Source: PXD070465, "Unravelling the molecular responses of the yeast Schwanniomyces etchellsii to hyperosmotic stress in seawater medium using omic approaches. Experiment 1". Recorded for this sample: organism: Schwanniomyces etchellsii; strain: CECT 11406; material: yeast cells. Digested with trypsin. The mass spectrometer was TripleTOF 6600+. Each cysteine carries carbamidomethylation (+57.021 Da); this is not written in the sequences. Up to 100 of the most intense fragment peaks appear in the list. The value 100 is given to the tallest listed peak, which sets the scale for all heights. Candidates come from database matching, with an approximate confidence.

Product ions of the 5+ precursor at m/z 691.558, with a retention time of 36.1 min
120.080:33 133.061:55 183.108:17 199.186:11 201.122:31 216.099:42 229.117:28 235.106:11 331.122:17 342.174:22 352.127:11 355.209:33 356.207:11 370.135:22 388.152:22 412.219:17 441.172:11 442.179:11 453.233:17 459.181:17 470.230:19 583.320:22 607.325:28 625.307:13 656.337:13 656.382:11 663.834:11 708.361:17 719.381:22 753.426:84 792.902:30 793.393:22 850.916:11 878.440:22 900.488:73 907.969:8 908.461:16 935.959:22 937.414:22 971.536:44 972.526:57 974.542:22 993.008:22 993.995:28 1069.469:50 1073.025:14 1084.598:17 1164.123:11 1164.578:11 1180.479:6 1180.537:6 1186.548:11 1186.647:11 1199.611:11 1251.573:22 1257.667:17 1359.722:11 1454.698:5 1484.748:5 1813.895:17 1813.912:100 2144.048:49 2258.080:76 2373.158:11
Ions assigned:
- 355.209: y3 +HAK
- 470.230: y4 +D
- 583.320: y5 +L
- 753.426: y7 +GL
- 900.488: y8 +F
- 971.536: y9 +A
- 1084.598: y10 +I
- 453.233: y13³⁺ +TGD
- 229.117: b2 +ID
- 719.381: b14²⁺
- 792.902: b15²⁺ +F
- 1454.698: y15-NH3
- 201.122: a2
- 216.099: GAS internal
- 331.122: GTGD internal
- 120.080: F immonium
Candidates: {"IDAGMRPGASRPLDFLDVAGGTGDIAFGLLDHAK": "90%"}
Theoretical neutral mass: 3452.7511 Da | Intensity explained: 34% | Bond coverage: 11 of 33 | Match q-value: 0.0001